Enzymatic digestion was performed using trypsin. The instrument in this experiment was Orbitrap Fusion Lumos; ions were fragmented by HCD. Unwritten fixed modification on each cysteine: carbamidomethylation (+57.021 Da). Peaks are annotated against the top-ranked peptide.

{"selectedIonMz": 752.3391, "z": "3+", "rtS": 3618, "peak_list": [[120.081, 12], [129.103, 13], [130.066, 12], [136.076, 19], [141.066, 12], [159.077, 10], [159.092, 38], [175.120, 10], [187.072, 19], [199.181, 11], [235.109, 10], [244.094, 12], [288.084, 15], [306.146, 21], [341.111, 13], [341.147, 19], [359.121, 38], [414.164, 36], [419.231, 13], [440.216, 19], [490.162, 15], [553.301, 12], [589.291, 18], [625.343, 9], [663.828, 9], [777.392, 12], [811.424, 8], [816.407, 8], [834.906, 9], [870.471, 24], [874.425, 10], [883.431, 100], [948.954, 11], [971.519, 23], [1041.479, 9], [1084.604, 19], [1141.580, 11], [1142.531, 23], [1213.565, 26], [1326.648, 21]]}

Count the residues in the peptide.
Peptide length = 21 residues.

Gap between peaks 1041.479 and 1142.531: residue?
The two peaks differ by 101.052; this matches threonine (T), residue mass 101.048.

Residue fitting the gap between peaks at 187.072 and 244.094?
The step is 57.022; glycine (G) has residue mass 57.021 and matches it.

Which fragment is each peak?
159.077 [a2] | 159.092 [W immonium] | 175.120 [y1] | 187.072 [b2] | 244.094 [b3] | 288.084 [internal DGD] | 341.111 [b4-H2O] | 341.147 [internal PDGA] | 359.121 [b4] | 440.216 [internal PDGAV] | 490.162 [b5] | 553.301 [internal PDGAVL] | 625.343 [y5] | 663.828 [y11^2] | 777.392 [y14^2] | 811.424 [y6] | 834.906 [y15^2] | 874.425 [y16-H2O^2] | 883.431 [y16^2] | 948.954 [y17^2] | 1041.479 [y8] | 1142.531 [y9] | 1213.565 [y10] | 1326.648 [y11]

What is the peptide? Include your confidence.
- ADGDMPDGAVLATDDWHEIAR	0.99

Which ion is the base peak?
It is y16^2 at m/z 883.431: the last 16 residues (PDGAVLATDDWHEIAR), charge 2+.

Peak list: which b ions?
b2, b3, b4 and b5.

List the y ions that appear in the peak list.
y1, y5, y6, y8, y9, y10, y11, y14, y15, y16 and y17.

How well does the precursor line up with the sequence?
The m/z should be 752.3393 in theory, so the error is -0.3 ppm.